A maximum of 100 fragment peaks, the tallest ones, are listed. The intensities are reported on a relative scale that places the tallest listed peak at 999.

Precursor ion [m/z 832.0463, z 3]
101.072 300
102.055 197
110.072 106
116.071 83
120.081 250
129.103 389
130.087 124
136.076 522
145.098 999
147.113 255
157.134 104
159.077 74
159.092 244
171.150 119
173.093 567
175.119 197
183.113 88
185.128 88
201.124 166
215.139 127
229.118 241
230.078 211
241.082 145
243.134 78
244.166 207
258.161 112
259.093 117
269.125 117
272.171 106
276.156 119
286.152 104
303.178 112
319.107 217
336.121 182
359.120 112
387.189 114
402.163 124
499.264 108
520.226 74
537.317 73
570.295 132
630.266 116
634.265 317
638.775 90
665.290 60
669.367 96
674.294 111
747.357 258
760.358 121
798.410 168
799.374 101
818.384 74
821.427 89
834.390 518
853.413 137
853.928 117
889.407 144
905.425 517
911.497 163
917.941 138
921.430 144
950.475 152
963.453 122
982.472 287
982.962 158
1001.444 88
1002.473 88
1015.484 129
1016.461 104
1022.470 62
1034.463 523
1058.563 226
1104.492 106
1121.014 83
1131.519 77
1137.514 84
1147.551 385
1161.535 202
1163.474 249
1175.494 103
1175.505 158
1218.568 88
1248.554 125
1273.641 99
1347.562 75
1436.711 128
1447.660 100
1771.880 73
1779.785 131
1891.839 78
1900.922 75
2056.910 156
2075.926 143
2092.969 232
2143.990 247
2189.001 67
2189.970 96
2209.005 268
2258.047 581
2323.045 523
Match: TANDEEEAM[Oxidation]RLAIEASLNDEEK
Estimated confidence: high
Mods: oxidation on M9 | Chemical formula: C100H164N28O44S | Calculated mass: 2493.1177 Da | Precursor mass error: -0.2 ppm | Matched intensity: 57% | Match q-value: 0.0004 | Protein: Cilia- and flagella-associated protein 36 (Tb10.70.1130, Q38B23) | Protein's organism: Trypanosoma brucei
Marked peaks: imm(E) 102.055; y1-H2O 129.103; y1-NH3 130.087; a2 145.098; y1 147.113; int LA-CO 157.134; int AS 159.077; b2 173.093; int SL-H2O 183.113; int LA 185.128; int SL 201.124; int IE-CO 215.139; int ND 230.078; int EE-H2O 241.082; int IE 243.134; int EE 259.093; b3-H2O 269.125; y2 276.156; int NDE 359.120; y3-H2O 387.189; b4 402.163; y4 520.226; b11-NH3^2 630.266; y5 634.265; b11^2 638.775; b12-H2O^2 665.290; b12^2 674.294; y6 747.357; y15-CH4SO^2 821.427; y7 834.390; y15^2 853.413; y8 905.425; y16^2 917.941; y17-CH4SO^2 950.475; y17^2 982.472; y9-H2O 1016.461; y9 1034.463; y19^2 1104.492; y10 1147.551; y20^2 1161.535; b10 1163.474; y11 1218.568; b12 1347.562; y18-NH3 2075.926; y18 2092.969; y19-CH4SO 2143.990; y19-H2O 2189.970; y20-CH4SO 2258.047

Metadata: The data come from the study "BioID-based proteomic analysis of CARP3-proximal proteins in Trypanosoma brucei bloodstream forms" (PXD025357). organism=Trypanosoma brucei. Recorded for this sample: material: cells; time: bloodstream form. The peptides come from proteins digested with trypsin. Acquisition was done on Q Exactive. Note that fragments of known charge are reported as if singly charged.